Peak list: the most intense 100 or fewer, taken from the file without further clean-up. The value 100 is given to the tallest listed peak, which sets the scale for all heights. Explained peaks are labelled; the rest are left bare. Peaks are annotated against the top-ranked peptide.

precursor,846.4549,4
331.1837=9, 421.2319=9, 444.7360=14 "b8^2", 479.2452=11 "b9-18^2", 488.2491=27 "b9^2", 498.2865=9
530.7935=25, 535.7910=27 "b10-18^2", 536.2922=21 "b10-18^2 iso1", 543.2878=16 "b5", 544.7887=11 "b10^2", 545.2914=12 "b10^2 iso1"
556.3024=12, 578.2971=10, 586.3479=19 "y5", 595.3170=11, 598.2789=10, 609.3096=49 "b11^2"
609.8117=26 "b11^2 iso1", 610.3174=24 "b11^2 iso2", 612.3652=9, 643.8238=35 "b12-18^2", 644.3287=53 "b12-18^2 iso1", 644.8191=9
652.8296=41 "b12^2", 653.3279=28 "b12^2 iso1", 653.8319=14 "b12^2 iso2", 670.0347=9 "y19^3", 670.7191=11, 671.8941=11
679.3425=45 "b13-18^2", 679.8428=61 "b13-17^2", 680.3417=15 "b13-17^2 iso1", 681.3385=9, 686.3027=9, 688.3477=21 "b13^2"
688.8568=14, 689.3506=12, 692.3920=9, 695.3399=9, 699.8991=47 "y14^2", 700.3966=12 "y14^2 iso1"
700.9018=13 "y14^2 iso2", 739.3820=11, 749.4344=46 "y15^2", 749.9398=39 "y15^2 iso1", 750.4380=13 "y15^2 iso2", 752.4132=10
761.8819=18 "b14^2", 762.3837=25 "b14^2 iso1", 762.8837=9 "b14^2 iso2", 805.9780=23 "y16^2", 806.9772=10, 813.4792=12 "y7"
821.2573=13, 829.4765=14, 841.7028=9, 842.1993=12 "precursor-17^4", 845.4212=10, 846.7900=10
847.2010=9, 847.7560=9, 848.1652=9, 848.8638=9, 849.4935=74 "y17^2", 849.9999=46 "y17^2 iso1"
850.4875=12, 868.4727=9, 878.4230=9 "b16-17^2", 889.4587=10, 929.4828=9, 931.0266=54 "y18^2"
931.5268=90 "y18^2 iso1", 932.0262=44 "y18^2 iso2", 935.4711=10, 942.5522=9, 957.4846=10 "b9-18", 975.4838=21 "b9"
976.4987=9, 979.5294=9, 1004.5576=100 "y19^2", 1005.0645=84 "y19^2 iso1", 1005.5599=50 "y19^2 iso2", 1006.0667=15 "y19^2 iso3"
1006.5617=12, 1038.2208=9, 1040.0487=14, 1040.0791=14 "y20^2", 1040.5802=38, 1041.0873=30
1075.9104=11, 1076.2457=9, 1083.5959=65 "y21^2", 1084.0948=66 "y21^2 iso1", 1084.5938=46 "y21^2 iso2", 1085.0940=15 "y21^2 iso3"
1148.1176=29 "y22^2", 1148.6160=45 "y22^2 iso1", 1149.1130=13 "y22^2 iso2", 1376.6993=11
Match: ASLDRPFTSLESAFYSIVGLSSLGAQVPDVKK
ID confidence: very high
Not ruled out: none close
Calculated mass: 3381.7820 Da
Backbone bonds with an ion: 14 of 31
Source protein: Dolichyl-diphosphooligosaccharide--protein glycosyltransferase subunit 2 (RPN2, Q3SZI6)
Protein positions: 39-70
Species: Bos taurus
Order not fixed by the main ion series: A1-R5, P6-T8, G19-A25, Q26-V27, P28-K32

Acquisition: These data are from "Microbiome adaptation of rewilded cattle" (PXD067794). Species of origin: Bos taurus. Sample conditions: material: feces; setting: rewilded free-ranging herd, forest and coastal foraging; extract: microbial cell protein, in-gel tryptic digest. Digestion: trypsin. Spectrometer: timsTOF Pro.